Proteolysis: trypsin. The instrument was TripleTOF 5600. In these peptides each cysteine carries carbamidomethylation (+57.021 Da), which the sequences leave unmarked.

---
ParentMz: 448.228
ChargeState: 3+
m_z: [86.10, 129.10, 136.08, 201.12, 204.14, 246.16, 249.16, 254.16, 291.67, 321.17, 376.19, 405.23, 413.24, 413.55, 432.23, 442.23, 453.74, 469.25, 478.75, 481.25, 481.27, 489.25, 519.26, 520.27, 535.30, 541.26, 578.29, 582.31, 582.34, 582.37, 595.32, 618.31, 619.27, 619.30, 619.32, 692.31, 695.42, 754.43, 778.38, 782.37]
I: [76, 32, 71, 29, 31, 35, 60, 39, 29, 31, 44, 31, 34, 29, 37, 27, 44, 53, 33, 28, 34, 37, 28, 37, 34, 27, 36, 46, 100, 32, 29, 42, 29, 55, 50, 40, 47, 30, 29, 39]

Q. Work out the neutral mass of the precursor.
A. Using (m/z − 1.00728) × 3, the mass is 1341.662 Da.

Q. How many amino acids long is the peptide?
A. A total of 13 residues.

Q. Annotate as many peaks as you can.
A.
582.34 → y5
291.67 → y5++
754.43 → y7
413.24 → y8++
478.75 → y9++
535.30 → y10++
129.10 → y1-H2O
86.10 → imm. L/I

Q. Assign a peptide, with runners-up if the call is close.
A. GDTLMAATLGQHK
Assignment confidence: almost certain, 99%

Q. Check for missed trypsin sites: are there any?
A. Zero missed sites.

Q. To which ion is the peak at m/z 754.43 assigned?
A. The m/z 754.43 peak is y7, meaning the last 7 residues (ATLGQHK), charge 1+.

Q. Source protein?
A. N-acetylgalactosamine-6-sulfatase (GALNS, P34059), residues 387 to 399.

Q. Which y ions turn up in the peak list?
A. y5, y7, y8, y9 and y10.